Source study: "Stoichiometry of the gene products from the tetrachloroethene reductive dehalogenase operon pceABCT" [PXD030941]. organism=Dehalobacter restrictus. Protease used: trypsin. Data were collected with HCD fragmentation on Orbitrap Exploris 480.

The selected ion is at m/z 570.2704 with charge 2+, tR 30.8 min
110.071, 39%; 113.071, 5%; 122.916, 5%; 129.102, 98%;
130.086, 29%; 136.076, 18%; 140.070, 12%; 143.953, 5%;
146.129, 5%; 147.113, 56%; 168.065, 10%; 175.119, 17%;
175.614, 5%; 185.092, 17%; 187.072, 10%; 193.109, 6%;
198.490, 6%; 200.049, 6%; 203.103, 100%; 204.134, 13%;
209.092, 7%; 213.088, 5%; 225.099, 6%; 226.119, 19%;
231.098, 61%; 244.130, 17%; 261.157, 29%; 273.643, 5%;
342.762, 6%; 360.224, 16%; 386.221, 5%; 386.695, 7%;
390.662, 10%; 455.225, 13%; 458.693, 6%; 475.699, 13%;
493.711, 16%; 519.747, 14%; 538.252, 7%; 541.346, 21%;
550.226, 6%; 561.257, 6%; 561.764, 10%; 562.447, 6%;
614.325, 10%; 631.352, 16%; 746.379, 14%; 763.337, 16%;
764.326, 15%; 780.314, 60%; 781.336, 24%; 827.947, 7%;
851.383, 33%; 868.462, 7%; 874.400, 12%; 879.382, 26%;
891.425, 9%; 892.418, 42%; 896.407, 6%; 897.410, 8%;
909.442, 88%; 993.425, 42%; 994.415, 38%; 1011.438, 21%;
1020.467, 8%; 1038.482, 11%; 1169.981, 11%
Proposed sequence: TEYDRDVNK (confident, 99%)
Modified residues: none; Elemental formula: C47H74N14O19; Calculated mass: 1138.5255 Da; Mass error: +0.7 ppm; Share of listed intensity explained: 62%; Bonds covered: 7 of 8; Source protein: Homoserine O-acetyltransferase (metA, A0A857DKD8); Residues: 247-255
Annotated peaks:
129.102 y1-H2O
130.086 y1-NH3
136.076 imm Y
147.113 y1
203.103 a2
213.088 b2-H2O
231.098 b2
244.130 y2-NH3
261.157 y2
360.224 y3
390.662 b6^2
455.225 y7^2
519.747 y8^2
550.226 int. YDRD
614.325 y5-NH3
631.352 y5
746.379 y6
780.314 b6
879.382 b7
891.425 y7-H2O
892.418 y7-NH3
909.442 y7
993.425 b8
1020.467 y8-H2O
1038.482 y8